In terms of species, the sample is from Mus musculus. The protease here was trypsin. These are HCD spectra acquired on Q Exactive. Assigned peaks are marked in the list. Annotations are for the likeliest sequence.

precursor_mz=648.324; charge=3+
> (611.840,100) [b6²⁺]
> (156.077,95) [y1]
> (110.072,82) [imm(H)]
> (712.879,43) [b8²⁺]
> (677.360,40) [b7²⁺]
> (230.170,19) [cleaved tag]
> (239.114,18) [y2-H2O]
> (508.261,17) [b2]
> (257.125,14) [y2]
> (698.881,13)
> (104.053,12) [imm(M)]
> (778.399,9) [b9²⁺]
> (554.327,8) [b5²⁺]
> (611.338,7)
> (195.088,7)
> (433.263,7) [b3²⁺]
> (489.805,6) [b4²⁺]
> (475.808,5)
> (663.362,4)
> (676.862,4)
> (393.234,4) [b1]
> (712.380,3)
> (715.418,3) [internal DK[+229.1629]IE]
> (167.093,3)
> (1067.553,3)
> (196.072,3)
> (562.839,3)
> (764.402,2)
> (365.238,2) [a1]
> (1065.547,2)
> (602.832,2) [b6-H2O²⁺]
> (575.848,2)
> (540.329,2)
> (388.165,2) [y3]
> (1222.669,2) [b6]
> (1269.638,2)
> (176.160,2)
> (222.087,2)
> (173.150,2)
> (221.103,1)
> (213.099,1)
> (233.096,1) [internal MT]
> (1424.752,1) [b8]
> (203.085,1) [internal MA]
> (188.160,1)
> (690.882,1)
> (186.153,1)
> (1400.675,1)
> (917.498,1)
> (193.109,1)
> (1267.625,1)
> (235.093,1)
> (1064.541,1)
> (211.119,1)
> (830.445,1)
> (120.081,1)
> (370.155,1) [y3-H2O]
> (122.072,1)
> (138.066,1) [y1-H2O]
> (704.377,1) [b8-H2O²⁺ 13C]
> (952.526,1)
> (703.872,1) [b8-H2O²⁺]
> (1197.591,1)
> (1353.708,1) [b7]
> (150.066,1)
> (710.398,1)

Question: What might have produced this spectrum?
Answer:
1. [+229.1629]-YDK[+229.1629]IEDMAMMTH: 99%

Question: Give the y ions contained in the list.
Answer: y1, y2 and y3.

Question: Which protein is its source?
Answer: Myosin-2 (Myh2, G3UW82), residues 85 to 96; number of other genes with the same peptide: 3.